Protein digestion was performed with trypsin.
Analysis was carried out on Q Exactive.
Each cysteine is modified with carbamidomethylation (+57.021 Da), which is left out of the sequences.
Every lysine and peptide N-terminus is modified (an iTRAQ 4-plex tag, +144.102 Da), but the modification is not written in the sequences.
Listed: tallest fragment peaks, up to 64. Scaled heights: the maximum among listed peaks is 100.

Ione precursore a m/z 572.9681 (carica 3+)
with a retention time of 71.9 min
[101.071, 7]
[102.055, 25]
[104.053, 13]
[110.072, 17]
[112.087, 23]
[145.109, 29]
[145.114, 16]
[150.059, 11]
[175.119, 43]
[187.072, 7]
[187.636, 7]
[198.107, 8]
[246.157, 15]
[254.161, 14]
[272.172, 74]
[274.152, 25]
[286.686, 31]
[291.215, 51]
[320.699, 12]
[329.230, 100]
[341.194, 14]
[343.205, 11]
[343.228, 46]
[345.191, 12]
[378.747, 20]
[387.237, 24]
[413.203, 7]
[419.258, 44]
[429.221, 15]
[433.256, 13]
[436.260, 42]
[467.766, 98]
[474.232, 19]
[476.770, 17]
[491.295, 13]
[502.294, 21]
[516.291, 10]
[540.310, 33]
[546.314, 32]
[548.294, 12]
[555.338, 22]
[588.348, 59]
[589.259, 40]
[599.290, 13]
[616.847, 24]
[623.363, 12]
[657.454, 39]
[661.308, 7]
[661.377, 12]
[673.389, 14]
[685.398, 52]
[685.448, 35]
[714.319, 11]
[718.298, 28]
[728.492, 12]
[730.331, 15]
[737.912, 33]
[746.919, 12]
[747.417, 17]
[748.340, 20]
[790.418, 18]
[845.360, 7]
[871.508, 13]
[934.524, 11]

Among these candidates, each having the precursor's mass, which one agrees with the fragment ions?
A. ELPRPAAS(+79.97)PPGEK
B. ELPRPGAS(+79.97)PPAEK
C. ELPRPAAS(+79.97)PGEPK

Answer B: ELPRPGAS(+79.97)PPAEK. Tally of matched b and y ions: 4 for A, 9 for B and 4 for C.

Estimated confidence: confident
Marked peaks:
m/z 467.766: b8-H3PO4 2+
m/z 588.348: y4
m/z 685.398: y5
m/z 291.215: y1
m/z 540.310: parent-H3PO4 3+
m/z 145.109: whole tag
m/z 274.152: b1
m/z 102.055: immonium E
m/z 387.237: b2
m/z 616.847: y11-H3PO4 2+
m/z 112.087: immonium R-NH3
m/z 246.157: a1
m/z 673.389: y12-H3PO4 2+
m/z 491.295: y3
m/z 433.256: b7 2+
m/z 623.363: b4-NH3
m/z 320.699: b4 2+
m/z 934.524: b8-H3PO4
m/z 343.205: y5 2+
m/z 516.291: b9-H3PO4 2+